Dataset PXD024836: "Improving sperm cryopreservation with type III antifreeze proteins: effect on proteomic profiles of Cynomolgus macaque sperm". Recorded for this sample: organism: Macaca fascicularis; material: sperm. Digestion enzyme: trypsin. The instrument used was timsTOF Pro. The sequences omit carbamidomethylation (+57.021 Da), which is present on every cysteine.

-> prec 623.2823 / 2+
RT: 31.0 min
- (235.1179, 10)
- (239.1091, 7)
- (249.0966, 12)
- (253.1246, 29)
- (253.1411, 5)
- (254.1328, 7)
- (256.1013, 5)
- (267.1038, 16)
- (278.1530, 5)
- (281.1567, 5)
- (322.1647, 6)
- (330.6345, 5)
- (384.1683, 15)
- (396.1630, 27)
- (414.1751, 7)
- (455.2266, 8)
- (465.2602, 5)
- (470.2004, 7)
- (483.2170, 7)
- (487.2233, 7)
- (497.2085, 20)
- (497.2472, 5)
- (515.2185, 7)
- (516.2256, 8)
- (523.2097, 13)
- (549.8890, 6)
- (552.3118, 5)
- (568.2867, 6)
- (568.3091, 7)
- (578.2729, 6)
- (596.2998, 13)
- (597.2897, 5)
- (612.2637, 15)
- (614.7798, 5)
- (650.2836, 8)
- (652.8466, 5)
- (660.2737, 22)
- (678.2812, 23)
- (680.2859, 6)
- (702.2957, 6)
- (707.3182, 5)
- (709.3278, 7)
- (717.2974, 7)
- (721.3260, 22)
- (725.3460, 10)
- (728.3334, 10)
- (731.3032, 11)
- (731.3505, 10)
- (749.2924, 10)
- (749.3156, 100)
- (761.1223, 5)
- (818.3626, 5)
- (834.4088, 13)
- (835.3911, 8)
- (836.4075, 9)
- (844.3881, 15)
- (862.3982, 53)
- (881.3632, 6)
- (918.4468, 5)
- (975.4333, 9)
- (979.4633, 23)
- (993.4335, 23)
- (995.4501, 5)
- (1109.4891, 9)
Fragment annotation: 235.12 -> y2-H2O, 239.11 -> a2, 249.10 -> b2-H2O, 253.12 -> y2, 267.10 -> b2, 330.63 -> b5-H2O²⁺, 384.17 -> y3, 396.16 -> b3-H2O, 414.18 -> b3, 483.22 -> int FTYA, 487.22 -> a4, 497.21 -> b4-H2O, 497.25 -> y4, 515.22 -> b4, 568.29 -> y5, 614.78 -> prec-NH3²⁺, 650.28 -> a5, 660.27 -> b5-H2O, 678.28 -> b5, 721.33 -> a6, 731.30 -> b6-H2O, 731.35 -> y6, 749.32 -> b6, 834.41 -> a7, 844.39 -> b7-H2O, 862.40 -> b7, 975.43 -> b8-H2O, 979.46 -> y8, 993.43 -> b8
Ranked matches:
#1 HEFTYALMPH: very high, 99%
Formula: C58H80N14O15S; Theoretical neutral mass: 1244.5648 Da; Precursor error: -11.9 ppm; Matched intensity: 67%; Bond coverage: 7 of 9; Measured neutral mass: 1244.550 Da; Termini: one end was not made by the enzyme; Order not shown by the fragments: H1-E2, P9-H10